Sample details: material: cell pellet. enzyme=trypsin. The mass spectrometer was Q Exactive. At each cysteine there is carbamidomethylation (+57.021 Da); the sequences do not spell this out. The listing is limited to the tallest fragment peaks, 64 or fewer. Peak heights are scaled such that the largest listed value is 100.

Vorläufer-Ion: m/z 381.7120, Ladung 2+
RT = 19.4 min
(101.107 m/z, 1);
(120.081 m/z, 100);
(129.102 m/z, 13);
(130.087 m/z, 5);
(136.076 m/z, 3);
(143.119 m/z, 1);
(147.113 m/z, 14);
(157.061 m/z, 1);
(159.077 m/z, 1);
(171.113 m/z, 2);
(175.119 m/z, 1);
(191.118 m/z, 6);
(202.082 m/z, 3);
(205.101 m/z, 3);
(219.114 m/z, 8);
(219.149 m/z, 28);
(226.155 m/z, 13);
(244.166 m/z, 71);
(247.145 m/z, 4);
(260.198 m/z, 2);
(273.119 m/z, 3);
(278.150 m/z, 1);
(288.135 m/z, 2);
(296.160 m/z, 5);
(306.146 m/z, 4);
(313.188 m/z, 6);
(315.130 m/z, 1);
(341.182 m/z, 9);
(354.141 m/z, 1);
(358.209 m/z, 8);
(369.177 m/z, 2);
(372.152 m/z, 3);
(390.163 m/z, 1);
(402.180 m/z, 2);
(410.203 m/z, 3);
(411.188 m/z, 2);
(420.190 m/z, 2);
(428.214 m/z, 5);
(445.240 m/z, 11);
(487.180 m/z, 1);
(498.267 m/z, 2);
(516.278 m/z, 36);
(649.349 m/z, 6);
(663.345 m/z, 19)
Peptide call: VFASNPK
Estimated probability: 99%
Elemental formula: C35H55N9O10 | Matched intensity: 89% | Measured neutral mass: 761.409 Da | Residues the ladder does not order: none
Annotated peaks: 147.113 [y1 +K]; 244.166 [y2 +P]; 358.209 [y3 +N]; 445.240 [y4 +S]; 516.278 [y5 +A]; 663.345 [y6 +F]; 247.145 [b2 +VF]; 129.102 [y1-H2O]; 130.087 [y1-NH3]; 226.155 [y2-H2O]; 341.182 [y3-NH3]; 428.214 [y4-NH3]; 498.267 [y5-H2O]; 219.149 [a2]; 159.077 [int(AS)]; 191.118 [int(FA-CO)]; 202.082 [int(SN)]; 219.114 [int(FA)]; 273.119 [int(ASN)]; 288.135 [int(FAS-H2O)]; 306.146 [int(FAS)]; 420.190 [int(FASN)]; 101.107 [immonium K]; 120.081 [immonium F]